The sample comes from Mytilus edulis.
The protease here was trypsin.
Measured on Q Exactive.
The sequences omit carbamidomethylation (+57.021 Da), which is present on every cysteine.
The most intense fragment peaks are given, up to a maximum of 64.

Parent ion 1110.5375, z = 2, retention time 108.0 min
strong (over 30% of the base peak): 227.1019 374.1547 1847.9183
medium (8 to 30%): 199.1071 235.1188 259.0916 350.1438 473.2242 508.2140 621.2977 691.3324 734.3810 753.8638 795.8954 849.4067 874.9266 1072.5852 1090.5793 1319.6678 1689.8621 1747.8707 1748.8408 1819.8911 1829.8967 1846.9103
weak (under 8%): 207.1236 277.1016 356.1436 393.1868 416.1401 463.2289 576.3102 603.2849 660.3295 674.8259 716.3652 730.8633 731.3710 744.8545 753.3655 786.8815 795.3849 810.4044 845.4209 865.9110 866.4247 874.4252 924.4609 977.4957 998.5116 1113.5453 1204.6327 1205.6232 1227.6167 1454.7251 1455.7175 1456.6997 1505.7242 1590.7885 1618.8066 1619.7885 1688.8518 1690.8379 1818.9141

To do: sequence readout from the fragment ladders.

The precursor sits at m/z 1110.5375 with charge 2+, so the neutral mass is 2219.060 Da.

The y-ion series, read from the C-terminus, with a start of 19.018 (water plus a proton):
y2 277.1016: +258.0838 = maybe E + E
y3 374.1547: +97.0531 = P
y4 473.2242: +99.0695 = V
From the last y ion up to MH+: 1746.84 = a gap, not read here

b series, reading in from the N-terminus, initial value a proton (1.007):
b 393.1868: +392.1795 = a gap, not read here
b 508.2140: +115.0272 = D
b 621.2977: +113.0837 = L/I
b 734.3810: +113.0833 = L/I
b 849.4067: +115.0257 = D
b 977.4957: +128.0890 = K
b 1090.5793: +113.0836 = L/I
b 1204.6327: +114.0534 = N
b 1319.6678: +115.0351 = D
b 1505.7242: +186.0564 = possibly A + D, or E + G
b 1618.8066: +113.0824 = L/I
b 1846.9103: +228.1037 = possibly D + L/I, or E + V, or M + P, or N + N
End of the b ladder to MH+ - H2O: 355.15 = a gap, not read here

Joining the ladders at b 1618.8066 and y 473.2242: 129.04 = E

Putting the steps together: [392.1795]DLLDKLND[186.0564]LEVP[258.0838]. This is not a full sequence. Mass does not tell L from I, so L stands for either.

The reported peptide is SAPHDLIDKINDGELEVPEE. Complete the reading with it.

SAPH accounts for the 392.1795 gap (calc. 392.181).
GE accounts for the 186.0564 gap (calc. 186.064).
EE accounts for the 258.0838 gap (calc. 258.085).
Whole peptide: calculated 2219.059 Da, measured 2219.060.

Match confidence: confident
Fragment assignments:
- 277.1016: y2 +EE
- 374.1547: y3 +P
- 473.2242: y4 +V
- 393.1868: b4
- 508.2140: b5 +D
- 621.2977: b6 +L
- 734.3810: b7 +I
- 849.4067: b8 +D
- 977.4957: b9 +K
- 1090.5793: b10 +I
- 1204.6327: b11 +N
- 1319.6678: b12 +D
- 660.3295: b12(2+)
- 1505.7242: b14 +GE
- 753.3655: b14(2+)
- 1618.8066: b15 +L
- 1747.8707: b16 +E
- 874.4252: b16(2+)
- 1846.9103: b17 +V
- 259.0916: y2-18
- 356.1436: y3-18
- 603.2849: b6-18
- 716.3652: b7-18
- 1072.5852: b10-18
- 744.8545: b14-17(2+)
- 865.9110: b16-17(2+)
- 1829.8967: b17-17
- 1818.9141: a17
- 199.1071: int. PE-28
- 207.1236: int. PH-28
- 227.1019: int. PE
- 235.1188: int. PH
- 350.1438: int. PHD
- 416.1401: int. NDGE
- 463.2289: int. PHDL
- 576.3102: int. PHDLI
- 753.8638: b14(2+) iso1
- 874.9266: b16(2+) iso1
- 1847.9183: b17 iso1